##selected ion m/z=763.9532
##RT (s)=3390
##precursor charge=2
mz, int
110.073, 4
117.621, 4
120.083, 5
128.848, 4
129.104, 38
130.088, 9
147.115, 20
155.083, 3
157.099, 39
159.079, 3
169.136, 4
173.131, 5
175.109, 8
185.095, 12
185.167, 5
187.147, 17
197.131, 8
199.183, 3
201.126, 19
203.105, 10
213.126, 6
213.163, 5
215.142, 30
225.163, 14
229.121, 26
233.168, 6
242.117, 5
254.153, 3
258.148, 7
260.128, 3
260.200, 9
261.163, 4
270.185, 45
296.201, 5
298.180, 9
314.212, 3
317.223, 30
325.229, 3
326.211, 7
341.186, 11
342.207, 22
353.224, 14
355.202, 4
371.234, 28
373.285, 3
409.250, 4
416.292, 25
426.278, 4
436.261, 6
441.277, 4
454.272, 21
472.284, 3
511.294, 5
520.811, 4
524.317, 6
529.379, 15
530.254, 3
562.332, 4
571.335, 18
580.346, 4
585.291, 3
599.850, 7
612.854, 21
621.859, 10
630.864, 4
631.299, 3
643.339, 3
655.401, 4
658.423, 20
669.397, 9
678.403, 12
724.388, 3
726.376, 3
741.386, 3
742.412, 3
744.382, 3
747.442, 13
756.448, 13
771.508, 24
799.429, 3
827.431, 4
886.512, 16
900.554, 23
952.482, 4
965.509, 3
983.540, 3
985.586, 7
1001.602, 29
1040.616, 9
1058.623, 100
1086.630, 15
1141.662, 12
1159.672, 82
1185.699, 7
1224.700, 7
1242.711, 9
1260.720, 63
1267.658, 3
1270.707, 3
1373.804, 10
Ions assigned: 129.104 is y1-H2O, 229.121 is b2, 342.207 is b3, 147.115 is y1, 201.126 is a2, 886.512 is y8, 1086.630 is y10, 130.088 is y1-NH3, 260.200 is y2, 1185.699 is y11, 985.586 is y9, 524.317 is b5-H2O, 441.277 is b4, 314.212 is a3, 373.285 is y3
Peptide candidates:
  DIIVTVGDNVQILK [very likely, 90%]
Mods: none | Calculated monoisotopic mass: 1525.8716 Da | Precursor mass error: +13.3 ppm | Backbone bonds with an ion: 8 of 13 | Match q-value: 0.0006 | Order taken from the database: D1-I2, G7-Q11

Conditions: Recorded for this sample: material: bacterial cells; medium: meat simulation medium; time: exponential growth phase. Digestion was done with trypsin. MS instrument: Q Exactive HF-X | fragmentation: HCD.